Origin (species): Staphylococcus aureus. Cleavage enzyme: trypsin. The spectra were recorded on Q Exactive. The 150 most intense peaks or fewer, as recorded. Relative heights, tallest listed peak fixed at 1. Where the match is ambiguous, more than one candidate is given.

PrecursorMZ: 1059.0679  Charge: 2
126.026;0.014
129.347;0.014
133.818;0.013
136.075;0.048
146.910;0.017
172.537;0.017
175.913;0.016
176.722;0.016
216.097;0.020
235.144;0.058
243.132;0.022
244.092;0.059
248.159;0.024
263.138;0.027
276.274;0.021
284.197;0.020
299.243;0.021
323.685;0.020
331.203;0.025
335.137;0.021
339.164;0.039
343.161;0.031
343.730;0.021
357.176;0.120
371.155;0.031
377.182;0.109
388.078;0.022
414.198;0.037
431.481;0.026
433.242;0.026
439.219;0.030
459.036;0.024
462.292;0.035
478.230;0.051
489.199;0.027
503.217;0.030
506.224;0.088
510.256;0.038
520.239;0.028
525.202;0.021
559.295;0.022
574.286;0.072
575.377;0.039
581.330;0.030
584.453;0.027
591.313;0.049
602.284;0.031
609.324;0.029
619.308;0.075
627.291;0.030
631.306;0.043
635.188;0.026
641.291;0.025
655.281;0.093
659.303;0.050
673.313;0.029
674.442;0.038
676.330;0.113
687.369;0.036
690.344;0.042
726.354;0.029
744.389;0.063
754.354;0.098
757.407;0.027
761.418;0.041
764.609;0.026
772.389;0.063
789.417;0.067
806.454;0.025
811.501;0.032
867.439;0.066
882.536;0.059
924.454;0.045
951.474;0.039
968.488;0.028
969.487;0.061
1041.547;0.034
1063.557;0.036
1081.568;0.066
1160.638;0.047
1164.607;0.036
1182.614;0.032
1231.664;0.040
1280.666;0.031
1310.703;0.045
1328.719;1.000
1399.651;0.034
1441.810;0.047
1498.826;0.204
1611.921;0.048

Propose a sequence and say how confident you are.
YVNELGLPAYDAHVLTLTK 99%

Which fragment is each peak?
y2 (248.159); y4 (462.292); y5 (575.377); y6 (674.442); y7 (811.501); y8 (882.536); y10 (1160.638); y11 (1231.664); y12 (1328.719); y13 (1441.810); y14 (1498.826); y15 (1611.921); y15++ (806.454); b2 (263.138); b3 (377.182); b4 (506.224); b5 (619.308); b6 (676.330); b7 (789.417); y12-H2O (1310.703); b4-NH3 (489.199); b5-NH3 (602.284); b6-NH3 (659.303); b7-NH3 (772.389); a2 (235.144); a4 (478.230); a5 (591.313); a7 (761.418); int NE-CO (216.097); int EL (243.132); int NE (244.092); int LGL (284.197); int NEL-H2O (339.164); int VNE (343.161); int NEL (357.176); int NELG (414.198); int PAYDAH (655.281); imm(Y) (136.075)

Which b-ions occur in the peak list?
b2, b3, b4, b5, b6 and b7.

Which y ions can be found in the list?
y2, y4, y5, y6, y7, y8, y10, y11, y12, y13, y14 and y15.